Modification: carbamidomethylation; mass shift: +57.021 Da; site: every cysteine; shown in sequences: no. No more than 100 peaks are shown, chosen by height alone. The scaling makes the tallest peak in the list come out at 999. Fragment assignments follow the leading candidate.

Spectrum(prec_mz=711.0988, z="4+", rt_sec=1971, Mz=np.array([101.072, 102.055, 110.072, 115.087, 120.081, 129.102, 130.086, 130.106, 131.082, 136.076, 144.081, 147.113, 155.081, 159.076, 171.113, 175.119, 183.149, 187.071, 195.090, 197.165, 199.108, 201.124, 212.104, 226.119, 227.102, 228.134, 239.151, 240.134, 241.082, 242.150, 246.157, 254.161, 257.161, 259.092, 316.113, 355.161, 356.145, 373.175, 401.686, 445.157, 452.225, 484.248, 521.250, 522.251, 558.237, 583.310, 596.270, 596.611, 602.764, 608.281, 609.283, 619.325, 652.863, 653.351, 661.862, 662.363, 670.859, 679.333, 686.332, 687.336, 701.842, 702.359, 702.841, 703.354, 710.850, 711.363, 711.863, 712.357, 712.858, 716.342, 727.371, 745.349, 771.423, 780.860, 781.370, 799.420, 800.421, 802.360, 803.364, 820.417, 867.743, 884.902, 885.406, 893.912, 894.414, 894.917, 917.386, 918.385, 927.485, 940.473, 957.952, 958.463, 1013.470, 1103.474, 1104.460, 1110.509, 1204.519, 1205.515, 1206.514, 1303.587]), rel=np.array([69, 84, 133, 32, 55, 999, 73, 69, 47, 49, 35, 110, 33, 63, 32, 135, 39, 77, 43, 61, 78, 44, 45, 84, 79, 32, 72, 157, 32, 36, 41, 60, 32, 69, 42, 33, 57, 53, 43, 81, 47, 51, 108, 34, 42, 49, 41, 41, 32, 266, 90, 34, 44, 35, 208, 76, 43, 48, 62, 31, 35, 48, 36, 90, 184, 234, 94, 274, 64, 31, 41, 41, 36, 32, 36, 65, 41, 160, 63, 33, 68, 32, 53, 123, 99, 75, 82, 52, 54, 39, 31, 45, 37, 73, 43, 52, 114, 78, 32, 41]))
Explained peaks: 175.119 (y1), 246.157 (y2), 521.250 (y5), 608.281 (y6), 745.349 (y7), 373.175 (y7++), 802.360 (y8), 401.686 (y8++), 917.386 (y9), 1103.474 (y10), 1204.519 (y11), 602.764 (y11++), 1303.587 (y12), 716.342 (y13++), 780.860 (y14++), 893.912 (y16++), 596.270 (y16+++), 957.952 (y17++), 686.332 (b6), 799.420 (b7), 927.485 (b8), 884.902 (y16-H2O++), 885.406 (y16-NH3++), 1013.470 (y18-NH3++), 771.423 (a7), 316.113 (internal GEE), 356.145 (internal PEE), 445.157 (internal GEEE), 583.310 (internal PEEKV), 101.072 (Imm-Q), 102.055 (Imm-E), 110.072 (Imm-H), 522.251 (y5 isotope), 609.283 (y6 isotope), 687.336 (b6 isotope), 800.421 (b7 isotope), 803.364 (y8 isotope), 894.414 (y16++ isotope), 894.917 (y16++ 2nd isotope), 918.385 (y9 isotope), 1205.515 (y11 isotope), 1206.514 (y11 2nd isotope)
Suggested sequence: KIGEEEIQKPEEKVTWDGHSGSMAR, probability 0.99
Modifications: none | Formula: C121H193N35O42S | Precursor error: -3.6 ppm | Explained intensity: 38% | From protein: Splicing factor 3A subunit 1 (SF3A1, Q15459) | Position in protein: 487-511 | Taxon: Homo sapiens | Neutral mass: 2840.366 Da | Residues whose order the peaks leave open: K1-E6, P10-E11, G21-M23

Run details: The sample derives from Homo sapiens. Sample conditions: material: peripheral blood mononuclear cells; treatment: inflammatory stimulation; extract: nuclear proteins; method: Q Exactive LC-MS/MS. The peptides come from proteins digested with trypsin. Fragmentation = HCD.